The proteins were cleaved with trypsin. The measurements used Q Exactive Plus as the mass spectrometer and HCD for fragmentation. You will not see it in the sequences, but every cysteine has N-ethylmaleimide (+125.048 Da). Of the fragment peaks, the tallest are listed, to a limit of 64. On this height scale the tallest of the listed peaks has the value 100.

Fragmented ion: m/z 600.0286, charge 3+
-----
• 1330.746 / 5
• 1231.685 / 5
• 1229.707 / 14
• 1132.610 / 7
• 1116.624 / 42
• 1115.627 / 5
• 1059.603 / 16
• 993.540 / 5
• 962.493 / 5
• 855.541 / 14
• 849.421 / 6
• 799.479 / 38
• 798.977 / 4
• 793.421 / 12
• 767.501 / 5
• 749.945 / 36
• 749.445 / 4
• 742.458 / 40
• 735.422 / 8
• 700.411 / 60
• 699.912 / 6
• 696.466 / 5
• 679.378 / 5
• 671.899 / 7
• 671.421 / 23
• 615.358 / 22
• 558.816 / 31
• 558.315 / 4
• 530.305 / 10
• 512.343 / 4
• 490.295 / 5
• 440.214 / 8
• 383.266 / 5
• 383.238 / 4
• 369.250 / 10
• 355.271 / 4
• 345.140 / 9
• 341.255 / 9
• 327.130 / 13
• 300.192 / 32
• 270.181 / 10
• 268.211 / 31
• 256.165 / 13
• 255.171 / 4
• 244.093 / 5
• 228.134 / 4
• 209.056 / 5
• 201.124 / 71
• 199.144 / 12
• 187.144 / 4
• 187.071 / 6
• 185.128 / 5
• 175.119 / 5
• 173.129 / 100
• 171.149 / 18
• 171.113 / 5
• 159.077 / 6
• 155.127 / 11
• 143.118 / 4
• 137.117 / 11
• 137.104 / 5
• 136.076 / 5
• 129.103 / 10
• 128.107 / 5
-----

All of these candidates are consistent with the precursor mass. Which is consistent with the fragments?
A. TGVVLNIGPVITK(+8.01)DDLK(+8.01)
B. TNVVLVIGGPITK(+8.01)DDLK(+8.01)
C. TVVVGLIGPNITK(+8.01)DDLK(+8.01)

Answer: C

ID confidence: almost certain, 99%
Marked peaks: y1-H2O 137.12, internal GL-CO 143.12, y1 155.13, internal GL 171.11, internal VV-CO 171.15, a2 173.13, internal VV 199.14, b2 201.12, internal NI 228.13, internal VVG 256.17, y2 268.21, internal VGL 270.18, b3 300.19, internal VVGL 369.25, y3 383.24, internal VGLI 383.27, y9++ 530.31, y10++ 558.82, y11++ 615.36, y12++ 671.90, b14-NH3++ 699.91, y13++ 700.41, y6 735.42, y14++ 749.95, y15++ 799.48, y9 1059.60, y10 1116.62, y11 1229.71